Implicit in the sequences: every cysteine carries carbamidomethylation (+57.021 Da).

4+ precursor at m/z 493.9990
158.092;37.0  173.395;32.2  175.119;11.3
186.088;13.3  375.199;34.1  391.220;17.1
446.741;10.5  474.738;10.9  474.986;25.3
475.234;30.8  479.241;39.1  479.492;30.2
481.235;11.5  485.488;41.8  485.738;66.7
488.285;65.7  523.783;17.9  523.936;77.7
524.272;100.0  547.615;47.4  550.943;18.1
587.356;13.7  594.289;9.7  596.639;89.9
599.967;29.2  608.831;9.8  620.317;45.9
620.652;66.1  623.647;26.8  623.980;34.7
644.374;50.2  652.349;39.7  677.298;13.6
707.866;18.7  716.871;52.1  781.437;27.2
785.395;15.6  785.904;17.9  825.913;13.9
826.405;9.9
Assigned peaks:
* 158.09 = a2
* 175.12 = y1
* 186.09 = b2
* 375.20 = y3
* 391.22 = y7++
* 446.74 = y8-NH3++
* 488.29 = y4
* 523.78 = y9++
* 523.94 = y14+++
* 524.27 = y14+++ iso1
* 547.62 = y15+++
* 587.36 = y5
* 596.64 = y16+++
* 608.83 = y11++
* 620.32 = y17+++
* 620.65 = y17+++ iso1
* 644.37 = y6
* 652.35 = y12++
* 707.87 = y13-H2O++
* 716.87 = y13++
* 781.44 = y7
* 785.40 = y14++
* 826.41 = b16-H2O++
Peptide: NAFAHESGIHQHGVLAER
How sure: high
Other possibilities: none
PTMs: none | Elemental formula: C85H129N29O26 | Precursor error: +0.3 ppm | Bond coverage: 14 of 17 | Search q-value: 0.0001 | From protein: 2-isopropylmalate synthase (leuA1, A0A0D8FWY0) | Position in protein: 290-307 | Taxon: Ferrimicrobium acidiphilum | Observed mass: 1971.967 Da | Residues whose order the peaks leave open: G8-I9, H10-Q11, A16-E17

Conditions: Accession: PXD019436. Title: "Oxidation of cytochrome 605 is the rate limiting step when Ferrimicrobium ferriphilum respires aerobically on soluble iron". Organism: Ferrimicrobium acidiphilum DSM 19497. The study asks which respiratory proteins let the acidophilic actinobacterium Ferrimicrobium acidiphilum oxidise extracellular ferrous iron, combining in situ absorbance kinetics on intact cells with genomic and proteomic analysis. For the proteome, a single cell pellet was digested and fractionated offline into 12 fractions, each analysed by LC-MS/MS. Conditions of this sample: run type: fraction series; strain: DSM 19497; material: cells; fraction: basic reverse phase fraction 08. Peptides were generated by digestion with trypsin. Recorded with HCD fragmentation (instrument: Orbitrap Fusion).